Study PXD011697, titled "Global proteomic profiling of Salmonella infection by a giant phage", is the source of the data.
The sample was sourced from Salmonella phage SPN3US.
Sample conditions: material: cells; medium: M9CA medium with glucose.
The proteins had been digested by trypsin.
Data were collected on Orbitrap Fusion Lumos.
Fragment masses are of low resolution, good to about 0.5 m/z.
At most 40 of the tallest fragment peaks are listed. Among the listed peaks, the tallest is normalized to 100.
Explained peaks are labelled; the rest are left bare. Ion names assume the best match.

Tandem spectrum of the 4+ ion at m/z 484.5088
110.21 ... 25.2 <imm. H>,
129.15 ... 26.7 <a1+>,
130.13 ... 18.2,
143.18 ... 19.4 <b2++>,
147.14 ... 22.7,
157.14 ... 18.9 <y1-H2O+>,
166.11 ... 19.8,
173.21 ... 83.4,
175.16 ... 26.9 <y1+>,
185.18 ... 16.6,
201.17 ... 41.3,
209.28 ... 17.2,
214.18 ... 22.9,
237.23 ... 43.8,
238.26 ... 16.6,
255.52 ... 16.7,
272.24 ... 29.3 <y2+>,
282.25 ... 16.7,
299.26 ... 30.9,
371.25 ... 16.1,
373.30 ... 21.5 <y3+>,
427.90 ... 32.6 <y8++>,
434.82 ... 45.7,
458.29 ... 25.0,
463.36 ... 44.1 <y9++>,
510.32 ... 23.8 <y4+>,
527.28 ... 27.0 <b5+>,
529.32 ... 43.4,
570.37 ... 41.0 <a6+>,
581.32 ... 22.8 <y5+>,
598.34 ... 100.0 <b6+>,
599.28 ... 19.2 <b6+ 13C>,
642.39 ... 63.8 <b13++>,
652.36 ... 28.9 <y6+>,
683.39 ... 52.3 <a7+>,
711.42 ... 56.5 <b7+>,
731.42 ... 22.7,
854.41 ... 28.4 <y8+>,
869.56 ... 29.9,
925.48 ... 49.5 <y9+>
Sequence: RQQGGAIVTVASDAAHTPR
Estimated confidence: confident, 99%
Competing matches: none found
Modifications: none | Elemental formula: C80H135N29O27 | Error: -1.1 ppm | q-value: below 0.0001 | Neutral mass: 1934.006 Da | Order not shown by the fragments: R1-Q2, Q3-G5, V8-V10, S12-D13